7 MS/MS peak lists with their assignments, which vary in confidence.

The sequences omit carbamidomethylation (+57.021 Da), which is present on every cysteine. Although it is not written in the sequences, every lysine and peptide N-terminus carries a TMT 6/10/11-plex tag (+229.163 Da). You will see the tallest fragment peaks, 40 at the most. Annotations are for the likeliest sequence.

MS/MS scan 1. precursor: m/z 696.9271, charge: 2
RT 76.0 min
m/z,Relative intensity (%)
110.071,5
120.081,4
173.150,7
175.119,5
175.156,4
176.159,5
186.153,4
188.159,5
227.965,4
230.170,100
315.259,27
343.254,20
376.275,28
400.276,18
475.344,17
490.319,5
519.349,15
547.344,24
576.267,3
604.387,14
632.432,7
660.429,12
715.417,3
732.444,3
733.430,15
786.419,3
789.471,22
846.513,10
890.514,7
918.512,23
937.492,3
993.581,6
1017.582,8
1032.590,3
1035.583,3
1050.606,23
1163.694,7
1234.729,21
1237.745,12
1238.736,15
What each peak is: 376.28 y1 +K; 475.34 y2 +V; 604.39 y3 +E; 1050.61 y7; 343.25 b1 +L; 490.32 b2 +F; 789.47 b5 +ADL; 918.51 b6 +E; 1017.58 b7 +V; 1032.59 y7-H2O; 315.26 a1; 890.51 a6; 120.08 imm F; 230.17 cleaved tag
Candidate sequences:
* LFADLEVK - moderate, 75%
* none of these - very low, 25%
Measured neutral mass: 1391.840 Da

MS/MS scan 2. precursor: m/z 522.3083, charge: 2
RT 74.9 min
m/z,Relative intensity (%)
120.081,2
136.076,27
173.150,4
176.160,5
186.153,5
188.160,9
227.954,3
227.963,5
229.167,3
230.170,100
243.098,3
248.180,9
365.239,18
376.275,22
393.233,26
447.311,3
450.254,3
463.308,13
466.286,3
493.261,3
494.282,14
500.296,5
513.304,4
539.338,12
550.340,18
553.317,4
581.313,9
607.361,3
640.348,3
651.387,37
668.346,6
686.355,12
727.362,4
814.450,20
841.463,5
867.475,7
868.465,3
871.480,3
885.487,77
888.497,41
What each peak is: no ion series assigned
Candidate sequences: no confident match
Measured neutral mass: 1042.602 Da

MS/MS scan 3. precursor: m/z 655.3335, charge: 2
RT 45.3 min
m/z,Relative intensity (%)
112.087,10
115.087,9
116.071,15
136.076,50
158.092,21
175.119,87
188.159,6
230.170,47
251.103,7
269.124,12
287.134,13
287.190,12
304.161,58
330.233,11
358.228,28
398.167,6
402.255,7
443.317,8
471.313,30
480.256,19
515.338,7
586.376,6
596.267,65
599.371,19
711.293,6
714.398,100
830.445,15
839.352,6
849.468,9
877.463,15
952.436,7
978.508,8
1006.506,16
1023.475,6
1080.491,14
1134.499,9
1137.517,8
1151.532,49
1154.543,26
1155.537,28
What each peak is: 175.12 y1 +R; 304.16 y2 +E; 1006.51 b7; 158.09 y1-NH3; 287.13 y2-NH3; 978.51 a7; 112.09 imm R-NH3; 230.17 cleaved tag
Candidate sequences:
* SVDFEAQER - very low, 30%
* none of these - moderate, 70%
Measured neutral mass: 1308.652 Da

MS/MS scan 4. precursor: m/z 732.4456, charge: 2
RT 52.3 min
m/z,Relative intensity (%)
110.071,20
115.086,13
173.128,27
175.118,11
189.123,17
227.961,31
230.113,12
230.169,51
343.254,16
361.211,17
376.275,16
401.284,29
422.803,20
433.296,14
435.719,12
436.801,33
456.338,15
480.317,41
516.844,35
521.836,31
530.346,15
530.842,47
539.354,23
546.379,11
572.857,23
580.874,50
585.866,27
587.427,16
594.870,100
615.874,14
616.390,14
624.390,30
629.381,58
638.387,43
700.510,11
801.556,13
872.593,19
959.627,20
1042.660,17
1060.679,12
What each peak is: 189.12 y2 +LG; 587.43 b1 +K; 700.51 b2 +L; 801.56 b3 +T; 872.59 b4 +A; 959.63 b5 +S; 480.32 b5++; 1060.68 b6 +T; 530.84 b6++; 594.87 b7++ +Q; 638.39 b8++ +S; 1042.66 b6-H2O; 521.84 b6-H2O++; 585.87 b7-H2O++; 629.38 b8-H2O++; 230.11 int. TQ; 230.17 cleaved tag
Candidate sequences:
* KLTASTQSLG - very high, 98%
Elemental formula: C58[13C]8H116N14[15N]2O20; Calculated monoisotopic mass: 1462.8761 Da; Matched intensity: 52%; Measured neutral mass: 1462.877 Da; Order not shown by the fragments: L9-G10

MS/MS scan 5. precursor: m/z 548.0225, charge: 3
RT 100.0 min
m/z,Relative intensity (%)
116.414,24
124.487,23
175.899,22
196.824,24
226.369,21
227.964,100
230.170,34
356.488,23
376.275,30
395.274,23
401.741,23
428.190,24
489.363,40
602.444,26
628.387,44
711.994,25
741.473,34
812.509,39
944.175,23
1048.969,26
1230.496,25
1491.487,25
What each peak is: 376.28 y1 +K; 489.36 y2 +I; 602.44 y3 +I; 628.39 b4; 741.47 b5 +L; 812.51 b6 +A; 230.17 cleaved tag
Candidate sequences:
* LAVDLAEVIIK - high, 95%
Elemental formula: C71[13C]8H138N14[15N]2O20; Calculated monoisotopic mass: 1641.0482 Da; Matched intensity: 36%; Measured neutral mass: 1641.046 Da; Order not shown by the fragments: L1-D4, E7-V8

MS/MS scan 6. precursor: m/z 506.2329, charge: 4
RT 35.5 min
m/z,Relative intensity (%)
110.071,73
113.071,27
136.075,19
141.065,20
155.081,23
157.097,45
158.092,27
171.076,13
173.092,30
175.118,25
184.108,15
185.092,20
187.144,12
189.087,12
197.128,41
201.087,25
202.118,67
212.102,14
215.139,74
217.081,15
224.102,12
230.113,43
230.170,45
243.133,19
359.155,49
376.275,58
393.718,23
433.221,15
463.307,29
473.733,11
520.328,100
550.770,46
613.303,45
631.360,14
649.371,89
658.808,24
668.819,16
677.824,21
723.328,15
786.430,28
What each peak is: no ion series assigned
Candidate sequences: no reliable match
Measured neutral mass: 2020.902 Da

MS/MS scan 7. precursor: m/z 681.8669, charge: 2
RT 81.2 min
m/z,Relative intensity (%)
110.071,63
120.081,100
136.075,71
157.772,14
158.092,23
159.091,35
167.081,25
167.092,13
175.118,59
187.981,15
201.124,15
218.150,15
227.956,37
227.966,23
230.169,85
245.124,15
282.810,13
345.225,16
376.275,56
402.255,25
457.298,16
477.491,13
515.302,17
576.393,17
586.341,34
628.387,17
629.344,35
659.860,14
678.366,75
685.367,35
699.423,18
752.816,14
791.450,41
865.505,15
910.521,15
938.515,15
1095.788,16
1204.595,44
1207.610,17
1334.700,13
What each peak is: 175.12 y1 +R; 685.37 y5; 402.26 b2 +TA; 678.37 b4 +FE; 791.45 b5 +L; 938.52 b6 +F; 158.09 y1-NH3; 245.12 y2-NH3; 910.52 a6; 120.08 imm F; 136.08 imm Y; 230.17 cleaved tag
Candidate sequences:
* TAFELFYSR - moderate, 80%
* none of these - very low, 20%
Measured neutral mass: 1361.719 Da

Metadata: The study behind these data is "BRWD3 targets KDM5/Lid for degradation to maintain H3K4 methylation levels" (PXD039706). In terms of species, the sample is from Drosophila melanogaster. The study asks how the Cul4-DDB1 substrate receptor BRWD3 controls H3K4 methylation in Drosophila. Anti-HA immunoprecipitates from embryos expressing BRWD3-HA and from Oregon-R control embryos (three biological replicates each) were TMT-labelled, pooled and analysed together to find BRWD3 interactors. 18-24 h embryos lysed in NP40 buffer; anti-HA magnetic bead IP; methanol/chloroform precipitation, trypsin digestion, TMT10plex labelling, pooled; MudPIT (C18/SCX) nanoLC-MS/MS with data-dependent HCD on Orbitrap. The protein sample was treated with trypsin for digestion. The instrument in this experiment was Orbitrap Fusion; ions were fragmented by HCD.